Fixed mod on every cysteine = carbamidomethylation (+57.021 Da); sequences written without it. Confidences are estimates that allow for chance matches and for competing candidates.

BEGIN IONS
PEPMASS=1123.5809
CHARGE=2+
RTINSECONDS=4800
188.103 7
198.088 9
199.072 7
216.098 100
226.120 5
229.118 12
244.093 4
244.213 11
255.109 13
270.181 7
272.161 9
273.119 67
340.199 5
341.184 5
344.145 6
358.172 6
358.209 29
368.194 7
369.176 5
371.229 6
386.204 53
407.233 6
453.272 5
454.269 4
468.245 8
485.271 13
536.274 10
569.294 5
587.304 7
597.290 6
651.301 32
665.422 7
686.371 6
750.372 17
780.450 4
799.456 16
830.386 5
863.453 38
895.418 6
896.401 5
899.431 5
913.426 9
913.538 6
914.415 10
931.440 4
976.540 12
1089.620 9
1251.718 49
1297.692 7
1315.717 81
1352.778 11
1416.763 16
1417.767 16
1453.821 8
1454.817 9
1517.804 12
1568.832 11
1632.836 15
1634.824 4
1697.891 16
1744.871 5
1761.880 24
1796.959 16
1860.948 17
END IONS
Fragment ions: y3 +M[+15.9949]LK (407.233), y4 +E (536.274), y5 +D (651.301), y6 +V (750.372), y7 +L (863.453), y8 +I (976.540), y9 +L (1089.620), y11 +PE (1315.717), y12 +T (1416.763), y13 +T (1517.804), y14 +D (1632.836), y15 +E (1761.880), y16 +V (1860.948), b2 +NT (216.098), b3 +G (273.119), b4 +I (386.204), b5 +V (485.271), b8 +EDT (830.386), b9 +T (931.440), y5-CH4SO (587.304), y6-CH4SO (686.371), y7-CH4SO (799.456), y11-CH4SO (1251.718), y13-CH4SO (1453.821), y14-CH4SO (1568.832), y15-CH4SO (1697.891), y16-CH4SO (1796.959), b2-H2O (198.088), b2-NH3 (199.072), b3-H2O (255.109), b4-H2O (368.194), b4-NH3 (369.176), b5-NH3 (468.245), b6-NH3 (597.290), b9-H2O (913.426), b9-NH3 (914.415), a2 (188.103), a4 (358.209), internal VE (229.118), internal GIV (270.181), internal TGI (272.161), internal VED (344.145), internal TGIV (371.229), internal PELI (453.272), internal PELILV (665.422), y12 iso1 (1417.767), y13-CH4SO iso1 (1454.817)
Shortlist:
* NTGIVEDTTPELILVDEM[+15.9949]LK 99%
Chemical formula: C97H164N22O36S
Explained intensity: 90%
Source protein: Phosphotransferase (EHI_098560, A0A8U0WP47)
Residues: 321-340
Organism: Entamoeba histolytica
Observed mass: 2245.147 Da
Order taken from the database: N1-T2, P10-E11, M18-K20

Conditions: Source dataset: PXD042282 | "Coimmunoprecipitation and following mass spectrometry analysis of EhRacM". Species: Entamoeba histolytica HM-1:IMSS. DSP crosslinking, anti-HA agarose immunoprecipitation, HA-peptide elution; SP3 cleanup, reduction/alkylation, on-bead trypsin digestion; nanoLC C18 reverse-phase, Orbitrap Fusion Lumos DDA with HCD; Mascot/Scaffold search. Conditions of this sample: strain: HM-1:IMSS; material: trophozoites; genotype: HA-EhRacM overexpression; treatment: DSP crosslinking; medium: BIS medium; extract: anti-HA co-immunoprecipitation eluate. Peptides were generated by digestion with trypsin. Acquisition was done on Orbitrap Fusion Lumos.